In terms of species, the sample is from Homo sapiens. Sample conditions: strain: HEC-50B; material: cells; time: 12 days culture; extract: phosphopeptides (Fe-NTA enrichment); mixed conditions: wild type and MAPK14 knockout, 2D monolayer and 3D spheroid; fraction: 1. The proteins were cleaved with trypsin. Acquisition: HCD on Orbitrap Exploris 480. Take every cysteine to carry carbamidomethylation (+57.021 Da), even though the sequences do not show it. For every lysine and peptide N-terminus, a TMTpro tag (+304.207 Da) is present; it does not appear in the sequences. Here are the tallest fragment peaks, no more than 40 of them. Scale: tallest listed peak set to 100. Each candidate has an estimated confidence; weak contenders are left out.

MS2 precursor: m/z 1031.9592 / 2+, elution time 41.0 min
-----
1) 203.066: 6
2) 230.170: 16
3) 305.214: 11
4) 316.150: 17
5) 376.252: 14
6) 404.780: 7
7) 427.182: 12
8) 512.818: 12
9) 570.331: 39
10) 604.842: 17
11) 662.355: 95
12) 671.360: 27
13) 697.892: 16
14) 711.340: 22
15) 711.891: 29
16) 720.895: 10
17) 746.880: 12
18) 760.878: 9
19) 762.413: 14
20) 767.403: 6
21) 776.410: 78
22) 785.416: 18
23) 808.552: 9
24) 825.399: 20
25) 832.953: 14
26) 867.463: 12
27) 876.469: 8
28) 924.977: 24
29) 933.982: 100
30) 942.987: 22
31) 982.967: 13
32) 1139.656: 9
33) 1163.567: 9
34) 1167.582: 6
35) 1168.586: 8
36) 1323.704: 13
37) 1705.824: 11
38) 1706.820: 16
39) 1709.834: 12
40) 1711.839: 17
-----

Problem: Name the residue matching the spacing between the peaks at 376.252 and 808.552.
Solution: Gap 432.300: lysine (K) with a TMTpro tag, residue mass 432.302.

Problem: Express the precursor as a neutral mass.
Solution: First m/z − 1.00728, then × 2: 2061.904 Da.

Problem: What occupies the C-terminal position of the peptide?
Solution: D, aspartate.

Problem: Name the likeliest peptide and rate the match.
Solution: AKSEDS(+79.97)DVELS(+79.97)D
Chance of being right: 99%
Runners-up: none in contention

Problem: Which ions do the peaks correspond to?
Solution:
662.36	b7-H3PO4++
776.41	b9-H3PO4++
711.89	b8-H3PO4++
711.34	b7++
825.40	b9++
604.84	b6-H3PO4++
316.15	y3-H3PO4
376.25	b1
832.95	b10-H3PO4++
1323.70	b7-H3PO4
982.97	parent-H3PO4++
305.21	tag ion
1139.66	b5
760.88	b8++
808.55	b2
203.07	y2-H3PO4

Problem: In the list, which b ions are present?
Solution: b1, b2, b5, b7, b8 and b9.